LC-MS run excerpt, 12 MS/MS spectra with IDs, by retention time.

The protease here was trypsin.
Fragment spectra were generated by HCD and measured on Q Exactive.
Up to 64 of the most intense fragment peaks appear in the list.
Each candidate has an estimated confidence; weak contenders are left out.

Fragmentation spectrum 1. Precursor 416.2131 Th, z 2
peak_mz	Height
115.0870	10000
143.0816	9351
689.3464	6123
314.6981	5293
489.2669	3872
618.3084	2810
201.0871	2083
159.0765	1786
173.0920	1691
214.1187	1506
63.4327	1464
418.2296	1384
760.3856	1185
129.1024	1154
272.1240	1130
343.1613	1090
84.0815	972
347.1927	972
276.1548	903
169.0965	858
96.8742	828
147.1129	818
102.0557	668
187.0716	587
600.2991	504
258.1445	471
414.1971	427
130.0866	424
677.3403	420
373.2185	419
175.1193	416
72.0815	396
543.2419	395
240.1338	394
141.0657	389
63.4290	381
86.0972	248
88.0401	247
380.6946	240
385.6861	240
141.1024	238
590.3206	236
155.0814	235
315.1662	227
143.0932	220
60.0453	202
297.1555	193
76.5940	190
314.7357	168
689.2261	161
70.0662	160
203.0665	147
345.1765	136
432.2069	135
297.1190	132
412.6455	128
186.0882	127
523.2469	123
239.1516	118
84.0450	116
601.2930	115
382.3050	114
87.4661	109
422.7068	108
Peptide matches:
1) AAAEAAAEK (99%)
Theoretical neutral mass: 830.4134 Da
Bond coverage: 8 of 8
Ion assignments:
84.0450: E-18 immonium
84.0815: K-17 immonium
102.0557: E immonium
115.0870: a2
129.1024: y1-18
130.0866: y1-17
143.0816: b2
147.1129: y1
173.0920: AE-28 internal
201.0871: AE internal
214.1187: b3
258.1445: y2-18
272.1240: AAE internal
276.1548: y2
315.1662: a4
343.1613: b4
345.1765: y7(2+)
347.1927: y3
380.6946: y8(2+)
414.1971: b5
418.2296: y4
489.2669: y5
600.2991: y6-18
618.3084: y6
689.3464: y7
760.3856: y8

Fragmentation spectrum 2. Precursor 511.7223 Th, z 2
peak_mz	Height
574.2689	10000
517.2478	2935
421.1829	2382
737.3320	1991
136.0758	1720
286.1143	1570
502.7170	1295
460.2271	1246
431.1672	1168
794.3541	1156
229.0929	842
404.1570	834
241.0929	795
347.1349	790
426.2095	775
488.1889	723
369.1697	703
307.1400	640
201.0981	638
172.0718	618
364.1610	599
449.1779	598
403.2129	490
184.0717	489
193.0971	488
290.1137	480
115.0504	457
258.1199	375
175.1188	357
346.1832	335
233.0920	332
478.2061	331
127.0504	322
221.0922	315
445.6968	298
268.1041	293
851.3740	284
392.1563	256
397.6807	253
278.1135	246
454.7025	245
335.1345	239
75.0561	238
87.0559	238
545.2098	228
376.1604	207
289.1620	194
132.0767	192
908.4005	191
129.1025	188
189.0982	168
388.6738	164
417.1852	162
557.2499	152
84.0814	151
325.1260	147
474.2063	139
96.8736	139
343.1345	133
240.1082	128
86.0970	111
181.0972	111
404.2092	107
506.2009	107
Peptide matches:
1) GGGGGYGGGGGGGR (99%)
Theoretical neutral mass: 1021.4326 Da
Bond coverage: 10 of 13
Ion assignments:
87.0559: a2
115.0504: b2
136.0758: Y immonium
172.0718: b3
175.1188: y1
193.0971: GY-28 internal
201.0981: a4
221.0922: GY internal
229.0929: b4
258.1199: a5
268.1041: b5-18
278.1135: GGY internal
286.1143: b5
289.1620: y3
335.1345: GGGY internal
346.1832: y4
369.1697: y9(2+)
397.6807: y10(2+)
421.1829: a6
431.1672: b6-18
449.1779: b6
454.7025: y12(2+)
460.2271: y6
478.2061: a7
488.1889: b7-18
502.7170: precursor-18(2+)
506.2009: b7
517.2478: y7
545.2098: b8-18
574.2689: y8
737.3320: y9
794.3541: y10
851.3740: y11
908.4005: y12

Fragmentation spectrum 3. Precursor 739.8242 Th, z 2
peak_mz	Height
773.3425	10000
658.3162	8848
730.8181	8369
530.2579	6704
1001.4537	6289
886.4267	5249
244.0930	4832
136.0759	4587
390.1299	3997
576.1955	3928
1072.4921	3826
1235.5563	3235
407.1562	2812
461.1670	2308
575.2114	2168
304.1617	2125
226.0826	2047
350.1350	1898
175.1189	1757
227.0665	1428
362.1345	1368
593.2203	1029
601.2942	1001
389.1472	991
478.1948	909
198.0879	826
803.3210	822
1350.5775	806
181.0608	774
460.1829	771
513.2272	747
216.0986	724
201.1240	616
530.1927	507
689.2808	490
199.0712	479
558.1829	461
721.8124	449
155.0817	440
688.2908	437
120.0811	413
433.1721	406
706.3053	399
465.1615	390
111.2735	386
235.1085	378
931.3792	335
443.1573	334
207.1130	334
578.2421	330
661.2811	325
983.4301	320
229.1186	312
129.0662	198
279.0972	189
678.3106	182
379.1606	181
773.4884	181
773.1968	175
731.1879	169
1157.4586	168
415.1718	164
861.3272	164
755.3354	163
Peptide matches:
1) QDYADIDGAPEER (99%)
Theoretical neutral mass: 1477.6321 Da
Bond coverage: 11 of 12
Ion assignments:
129.0662: GA internal
136.0759: Y immonium
175.1189: y1
201.1240: DI-28 internal
207.1130: YA-28 internal
216.0986: a2
226.0826: b2-18
227.0665: b2-17
229.1186: DI internal
235.1085: YA internal
244.0930: b2
279.0972: DY internal
304.1617: y2
350.1350: DYA internal
379.1606: a3
389.1472: b3-18
390.1299: b3-17
407.1562: b3
460.1829: b4-18
461.1670: b4-17
465.1615: DYAD internal
478.1948: b4
513.2272: y4-17
530.2579: y4
575.2114: b5-18
576.1955: b5-17
593.2203: b5
601.2942: y5
658.3162: y6
678.3106: a6
688.2908: b6-18
689.2808: b6-17
706.3053: b6
730.8181: precursor-18(2+)
755.3354: y7-18
773.3425: y7
803.3210: b7-18
861.3272: b8-17
886.4267: y8
931.3792: b9-18
1001.4537: y9
1072.4921: y10
1235.5563: y11
1350.5775: y12

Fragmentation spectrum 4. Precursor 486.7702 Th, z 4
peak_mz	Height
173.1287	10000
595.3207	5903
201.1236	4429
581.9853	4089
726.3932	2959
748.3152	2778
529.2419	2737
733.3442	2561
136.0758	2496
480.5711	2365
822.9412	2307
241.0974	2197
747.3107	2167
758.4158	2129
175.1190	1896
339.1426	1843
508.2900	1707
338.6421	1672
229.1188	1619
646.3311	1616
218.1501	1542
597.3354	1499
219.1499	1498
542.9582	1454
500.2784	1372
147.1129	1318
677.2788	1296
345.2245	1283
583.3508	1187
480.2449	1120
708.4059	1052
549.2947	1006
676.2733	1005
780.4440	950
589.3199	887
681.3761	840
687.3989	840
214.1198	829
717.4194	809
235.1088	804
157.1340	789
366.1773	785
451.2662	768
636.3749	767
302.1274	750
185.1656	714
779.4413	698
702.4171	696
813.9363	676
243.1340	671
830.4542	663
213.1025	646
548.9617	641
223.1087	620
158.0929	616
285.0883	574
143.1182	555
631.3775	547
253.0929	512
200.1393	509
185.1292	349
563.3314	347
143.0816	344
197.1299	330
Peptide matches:
1) SLVEEDKLELAKELEAK (99%)
Theoretical neutral mass: 1943.0463 Da
Bond coverage: 7 of 16
Ion assignments:
147.1129: y1
173.1287: a2
200.1393: y2-18
201.1236: b2
218.1501: y2
548.9617: y14(3+)
549.2947: y14(3+) M+1
563.3314: y10-18(2+)
581.9853: y15(3+)
589.3199: y5
717.4194: y6
758.4158: y13(2+)
813.9363: y14-18(2+)
822.9412: y14(2+)
Likely interfering peptide: HDLYM[Oxidation]ALSYAVR (3+), giving y1 175.1190, b2 253.0929, y3 345.2245, b3 366.1773, y4 508.2900, b4 529.2419, y5 595.3207, b5 676.2733, y6 708.4059, b6 747.3107, y7 779.4413

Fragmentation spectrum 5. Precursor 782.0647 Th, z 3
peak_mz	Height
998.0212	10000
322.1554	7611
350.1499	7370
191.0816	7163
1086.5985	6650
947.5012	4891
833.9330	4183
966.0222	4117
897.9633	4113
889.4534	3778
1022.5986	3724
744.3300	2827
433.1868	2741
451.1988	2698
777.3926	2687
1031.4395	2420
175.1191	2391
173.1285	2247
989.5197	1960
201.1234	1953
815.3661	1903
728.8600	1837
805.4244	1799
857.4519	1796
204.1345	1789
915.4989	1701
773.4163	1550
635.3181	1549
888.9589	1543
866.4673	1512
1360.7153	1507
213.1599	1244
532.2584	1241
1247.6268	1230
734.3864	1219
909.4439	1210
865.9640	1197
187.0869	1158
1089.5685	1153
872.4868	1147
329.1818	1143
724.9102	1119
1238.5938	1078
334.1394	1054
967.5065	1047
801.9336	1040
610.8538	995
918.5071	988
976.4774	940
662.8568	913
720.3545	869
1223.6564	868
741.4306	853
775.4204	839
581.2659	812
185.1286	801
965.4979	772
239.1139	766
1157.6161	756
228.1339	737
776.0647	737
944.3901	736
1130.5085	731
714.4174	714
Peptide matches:
1) YWTVQLNDTHPAIAVAELM[Oxidation]R (99%)
Theoretical neutral mass: 2343.1682 Da
Bond coverage: 14 of 19
Ion assignments:
173.1285: TV-28 internal
175.1191: y1
185.1286: AI internal
201.1234: TV internal
228.1339: VQ internal
239.1139: TH internal
322.1554: y2
329.1818: TVQ internal
350.1499: b2
433.1868: b3-18
451.1988: b3
532.2584: b4-18
635.3181: y5
662.8568: y12(2+)
734.3864: y6
741.4306: y7-64
776.0647: precursor-18(3+)
777.3926: y14(2+)
801.9336: y15-64(2+)
805.4244: y7
833.9330: y15(2+)
865.9640: y16-64(2+)
866.4673: y16-64(2+) M+1
888.9589: y16-18(2+)
889.4534: y16-17(2+)
897.9633: y16(2+)
915.4989: y17-64(2+)
918.5071: y8
947.5012: y17(2+)
966.0222: y18-64(2+)
998.0212: y18(2+)
1022.5986: y10-64
1086.5985: y10
1223.6564: y11

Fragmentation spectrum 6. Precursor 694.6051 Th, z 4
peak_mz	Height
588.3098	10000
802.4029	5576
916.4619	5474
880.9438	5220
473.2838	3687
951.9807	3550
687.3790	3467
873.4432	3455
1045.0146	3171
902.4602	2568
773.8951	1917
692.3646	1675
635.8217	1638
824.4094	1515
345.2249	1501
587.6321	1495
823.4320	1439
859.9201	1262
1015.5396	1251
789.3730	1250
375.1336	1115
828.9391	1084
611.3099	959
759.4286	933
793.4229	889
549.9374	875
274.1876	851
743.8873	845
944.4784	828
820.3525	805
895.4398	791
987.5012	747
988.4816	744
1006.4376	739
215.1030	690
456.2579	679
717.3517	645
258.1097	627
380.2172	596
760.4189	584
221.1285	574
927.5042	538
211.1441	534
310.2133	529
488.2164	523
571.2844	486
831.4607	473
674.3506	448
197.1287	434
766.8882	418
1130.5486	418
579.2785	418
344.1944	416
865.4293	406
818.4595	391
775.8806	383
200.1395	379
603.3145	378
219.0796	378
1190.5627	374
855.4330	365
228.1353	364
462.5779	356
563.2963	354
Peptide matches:
1) IPVLGHADGIC[Carbamidomethyl]HLYVDAAADVDQAVR (99%)
Theoretical neutral mass: 2774.3810 Da
Bond coverage: 15 of 25
Ion assignments:
197.1287: PV internal
211.1441: b2
215.1030: VD internal
258.1097: DAA internal
274.1876: y2
310.2133: b3
344.1944: y6(2+)
345.2249: y3
456.2579: y4-17
473.2838: y4
571.2844: y5-17
587.6321: b16(3+)
588.3098: y5
611.3099: b17(3+)
635.8217: b12(2+)
687.3790: y6
692.3646: b13(2+)
773.8951: b14(2+)
802.4029: y7
823.4320: b15(2+)
855.4330: y8-18
873.4432: y8
880.9438: b16(2+)
916.4619: b17(2+)
944.4784: y9
951.9807: b18(2+)
987.5012: b19(2+)
1045.0146: b20(2+)
1130.5486: y11

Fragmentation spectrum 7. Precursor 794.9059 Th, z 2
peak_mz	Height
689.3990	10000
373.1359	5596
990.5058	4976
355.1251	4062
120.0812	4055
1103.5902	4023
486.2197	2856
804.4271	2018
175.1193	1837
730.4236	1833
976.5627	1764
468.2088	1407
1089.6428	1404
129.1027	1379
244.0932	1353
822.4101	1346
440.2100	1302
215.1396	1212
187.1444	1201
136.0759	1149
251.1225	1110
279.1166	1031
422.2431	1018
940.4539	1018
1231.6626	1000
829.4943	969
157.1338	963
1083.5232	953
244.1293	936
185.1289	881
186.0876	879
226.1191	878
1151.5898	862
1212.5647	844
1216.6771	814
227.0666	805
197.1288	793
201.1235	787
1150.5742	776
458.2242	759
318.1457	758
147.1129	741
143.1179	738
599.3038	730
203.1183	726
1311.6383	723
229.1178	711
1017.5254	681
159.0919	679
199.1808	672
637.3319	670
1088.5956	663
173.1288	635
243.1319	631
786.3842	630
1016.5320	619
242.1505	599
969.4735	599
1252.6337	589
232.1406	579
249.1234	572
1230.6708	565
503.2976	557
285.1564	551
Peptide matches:
1) EDQIIWDPGLGFAK (99%)
Theoretical neutral mass: 1587.7933 Da
Bond coverage: 7 of 13
Ion assignments:
120.0812: F immonium
129.1027: y1-18
147.1129: y1
159.0919: W immonium
201.1235: y2-17
227.0666: b2-18
242.1505: QI internal
244.0932: DQ internal
355.1251: b3-18
373.1359: b3
422.2431: y4
458.2242: a4
468.2088: b4-18
486.2197: b4
599.3038: b5
689.3990: y7
786.3842: precursor-17(2+)
804.4271: y8
990.5058: y9
1103.5902: y10
1216.6771: y11

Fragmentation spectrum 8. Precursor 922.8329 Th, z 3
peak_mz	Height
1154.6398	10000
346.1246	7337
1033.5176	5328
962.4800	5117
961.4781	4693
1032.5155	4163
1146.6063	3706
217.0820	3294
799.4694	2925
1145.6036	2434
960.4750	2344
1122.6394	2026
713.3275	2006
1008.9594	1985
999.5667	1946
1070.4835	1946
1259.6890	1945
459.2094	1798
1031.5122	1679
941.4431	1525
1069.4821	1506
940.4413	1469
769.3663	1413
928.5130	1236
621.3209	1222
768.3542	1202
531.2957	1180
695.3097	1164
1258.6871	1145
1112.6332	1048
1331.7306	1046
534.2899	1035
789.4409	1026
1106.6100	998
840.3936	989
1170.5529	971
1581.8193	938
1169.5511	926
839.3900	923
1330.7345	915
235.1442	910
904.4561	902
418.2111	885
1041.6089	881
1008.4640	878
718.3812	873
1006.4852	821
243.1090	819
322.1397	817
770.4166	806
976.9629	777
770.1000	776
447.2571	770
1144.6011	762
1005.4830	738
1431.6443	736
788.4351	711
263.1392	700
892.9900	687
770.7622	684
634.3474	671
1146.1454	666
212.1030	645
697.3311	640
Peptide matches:
1) TDELPNVTLRPGM[Oxidation]TLAIEPILNAGSK (90%)
Theoretical neutral mass: 2765.4633 Da
Bond coverage: 7 of 25
Ion assignments:
217.0820: b2
243.1090: NAG internal
346.1246: b3
459.2094: b4
769.3663: b7
799.4694: y8
928.5130: y9
999.5667: y19(2+)
1112.6332: y11
1122.6394: y22-64(2+)
1154.6398: y22(2+)

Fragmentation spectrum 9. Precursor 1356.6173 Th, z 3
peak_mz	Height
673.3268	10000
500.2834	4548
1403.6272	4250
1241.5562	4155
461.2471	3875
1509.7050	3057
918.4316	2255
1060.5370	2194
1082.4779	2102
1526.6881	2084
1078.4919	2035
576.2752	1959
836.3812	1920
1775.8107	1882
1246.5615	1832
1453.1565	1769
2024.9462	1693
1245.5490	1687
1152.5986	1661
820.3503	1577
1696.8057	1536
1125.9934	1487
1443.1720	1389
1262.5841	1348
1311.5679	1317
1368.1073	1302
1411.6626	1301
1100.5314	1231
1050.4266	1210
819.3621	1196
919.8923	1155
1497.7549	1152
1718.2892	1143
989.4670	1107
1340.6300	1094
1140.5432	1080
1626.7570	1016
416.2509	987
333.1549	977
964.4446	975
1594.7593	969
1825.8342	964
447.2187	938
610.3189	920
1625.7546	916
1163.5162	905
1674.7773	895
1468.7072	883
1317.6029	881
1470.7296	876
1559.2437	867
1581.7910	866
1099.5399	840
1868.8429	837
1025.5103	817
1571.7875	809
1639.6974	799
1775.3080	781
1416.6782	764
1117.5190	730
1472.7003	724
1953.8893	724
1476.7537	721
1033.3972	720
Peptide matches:
1) AGGFDANSC[Carbamidomethyl]AVLVALDQQSPDIAQGVDEADDHEGDPLDR (90%)
Theoretical neutral mass: 4066.8087 Da
Bond coverage: 16 of 38
Ion assignments:
333.1549: b4
500.2834: y4
820.3503: y15(2+)
919.8923: y17(2+)
1033.3972: b11-17
1050.4266: b11
1082.4779: y20(2+)
1125.9934: y21(2+)
1163.5162: b12
1245.5490: b13-17
1246.5615: b13-17 M+1
1262.5841: b13
1311.5679: y24(2+)
1368.1073: y25(2+)
1403.6272: y26(2+)
1453.1565: y27(2+)
1509.7050: y28(2+)
1559.2437: y29(2+)
1594.7593: y30(2+)
1639.6974: y15
1674.7773: y31(2+)
1718.2892: y32(2+)
1775.3080: y33(2+)
1775.8107: y33(2+) M+1

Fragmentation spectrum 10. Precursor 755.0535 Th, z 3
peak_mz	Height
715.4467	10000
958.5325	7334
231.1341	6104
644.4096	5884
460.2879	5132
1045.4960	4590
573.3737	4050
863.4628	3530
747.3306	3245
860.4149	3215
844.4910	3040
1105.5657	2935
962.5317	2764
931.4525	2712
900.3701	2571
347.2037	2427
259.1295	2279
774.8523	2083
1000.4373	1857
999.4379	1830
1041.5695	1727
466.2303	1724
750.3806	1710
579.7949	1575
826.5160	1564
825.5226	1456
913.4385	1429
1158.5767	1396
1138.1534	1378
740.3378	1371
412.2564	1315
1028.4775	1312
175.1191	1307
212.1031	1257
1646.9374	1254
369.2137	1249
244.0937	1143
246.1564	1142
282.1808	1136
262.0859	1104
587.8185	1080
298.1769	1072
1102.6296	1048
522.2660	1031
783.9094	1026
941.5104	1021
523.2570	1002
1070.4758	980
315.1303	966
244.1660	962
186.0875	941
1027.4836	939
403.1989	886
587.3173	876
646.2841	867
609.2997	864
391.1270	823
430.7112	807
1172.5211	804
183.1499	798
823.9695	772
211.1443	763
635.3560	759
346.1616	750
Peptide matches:
1) TPGFTGADLANLM[Oxidation]NEAAILTAR (98%)
Theoretical neutral mass: 2262.1314 Da
Bond coverage: 15 of 21
Ion assignments:
175.1191: y1
186.0875: AN internal
244.0937: NE internal
246.1564: y2
262.0859: M[Oxidation]N internal
315.1303: NEA internal
347.2037: y3
391.1270: M[Oxidation]NE internal
403.1989: b4
412.2564: LANL internal
460.2879: y4
573.3737: y5
644.4096: y6
715.4467: y7
747.3306: b8
844.4910: y8
860.4149: b9
913.4385: b10-18
931.4525: b10
941.5104: y9-17
958.5325: y9
1027.4836: b11-18
1028.4775: b11-17
1041.5695: y10-64
1045.4960: b11
1105.5657: y10
1158.5767: b12

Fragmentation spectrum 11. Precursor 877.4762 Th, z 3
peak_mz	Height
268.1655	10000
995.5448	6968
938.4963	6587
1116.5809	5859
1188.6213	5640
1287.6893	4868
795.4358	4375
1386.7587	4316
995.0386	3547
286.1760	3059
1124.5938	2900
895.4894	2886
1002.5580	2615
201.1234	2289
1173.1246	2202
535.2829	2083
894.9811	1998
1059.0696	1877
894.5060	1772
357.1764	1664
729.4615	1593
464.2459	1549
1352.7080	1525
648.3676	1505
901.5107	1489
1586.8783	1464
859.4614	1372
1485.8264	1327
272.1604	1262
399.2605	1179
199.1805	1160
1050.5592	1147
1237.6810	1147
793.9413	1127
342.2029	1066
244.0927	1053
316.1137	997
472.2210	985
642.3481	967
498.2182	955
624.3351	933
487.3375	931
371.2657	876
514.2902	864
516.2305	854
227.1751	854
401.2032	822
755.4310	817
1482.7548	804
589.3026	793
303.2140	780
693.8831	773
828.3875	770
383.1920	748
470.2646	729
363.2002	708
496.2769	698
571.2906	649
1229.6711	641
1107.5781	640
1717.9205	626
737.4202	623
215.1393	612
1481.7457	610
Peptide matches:
1) ATLLDQLSAMTVVVADTGDLEAIRK (99%)
Theoretical neutral mass: 2629.3997 Da
Bond coverage: 18 of 24
Ion assignments:
199.1805: LL-28 internal
201.1234: LS internal
215.1393: TL internal
227.1751: LL internal
244.0927: DQ internal
268.1655: b3-18
272.1604: LSA internal
286.1760: b3
303.2140: y2
342.2029: LLD internal
357.1764: LDQ internal
371.2657: a4
399.2605: b4
470.2646: LLDQ internal
487.3375: y4
496.2769: b5-18
514.2902: b5
624.3351: b6-18
642.3481: b6
693.8831: y13(2+)
729.4615: y6
737.4202: b7-18
755.4310: b7
793.9413: y15(2+)
859.4614: y16(2+)
894.9811: y17(2+)
895.4894: b9-18
901.5107: y8
938.4963: y18(2+)
995.0386: y19(2+)
995.5448: y19(2+) M+1
1002.5580: y9
1050.5592: y20-17(2+)
1059.0696: y20(2+)
1107.5781: y21-18(2+)
1116.5809: y21(2+)
1173.1246: y22(2+)
1188.6213: y11
1229.6711: y23(2+)
1287.6893: y12
1386.7587: y13
1485.8264: y14
1586.8783: y15
1717.9205: y16

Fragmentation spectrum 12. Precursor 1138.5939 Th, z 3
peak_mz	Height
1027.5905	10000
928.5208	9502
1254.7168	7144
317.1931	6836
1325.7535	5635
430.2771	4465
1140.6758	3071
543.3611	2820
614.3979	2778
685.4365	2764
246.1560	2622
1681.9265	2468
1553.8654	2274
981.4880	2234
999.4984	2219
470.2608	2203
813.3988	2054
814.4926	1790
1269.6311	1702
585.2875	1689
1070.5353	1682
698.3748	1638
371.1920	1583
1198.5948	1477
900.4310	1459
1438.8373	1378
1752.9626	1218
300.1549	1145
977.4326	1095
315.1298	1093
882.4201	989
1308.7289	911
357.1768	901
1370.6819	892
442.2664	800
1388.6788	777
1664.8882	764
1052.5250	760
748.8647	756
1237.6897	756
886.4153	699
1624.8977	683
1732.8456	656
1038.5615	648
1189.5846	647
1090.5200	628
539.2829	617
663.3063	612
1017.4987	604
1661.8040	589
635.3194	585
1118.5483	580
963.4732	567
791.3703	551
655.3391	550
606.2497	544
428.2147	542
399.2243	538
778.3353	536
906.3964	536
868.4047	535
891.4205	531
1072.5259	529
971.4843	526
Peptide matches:
1) LADAVDLDSVAQATSGFAGADLANLVNEAALLAAR (99%)
Theoretical neutral mass: 3412.7474 Da
Bond coverage: 28 of 34
Ion assignments:
246.1560: y2
300.1549: b3
315.1298: NEA internal
317.1931: y3
357.1768: ADAV internal
371.1920: b4
399.2243: AVDL internal
430.2771: y4
442.2664: a5
470.2608: b5
543.3611: y5
585.2875: b6
614.3979: y6
685.4365: y7
698.3748: b7
813.3988: b8
882.4201: b9-18
900.4310: b9
928.5208: y9
981.4880: b10-18
999.4984: b10
1027.5905: y10
1052.5250: b11-18
1070.5353: b11
1140.6758: y11
1198.5948: b12
1237.6897: y12-17
1254.7168: y12
1269.6311: b13
1308.7289: y13-17
1325.7535: y13
1370.6819: b14
1438.8373: y14
1553.8654: y15
1624.8977: y16
1661.8040: b17
1664.8882: y17-17
1681.9265: y17
1732.8456: b18
1752.9626: y18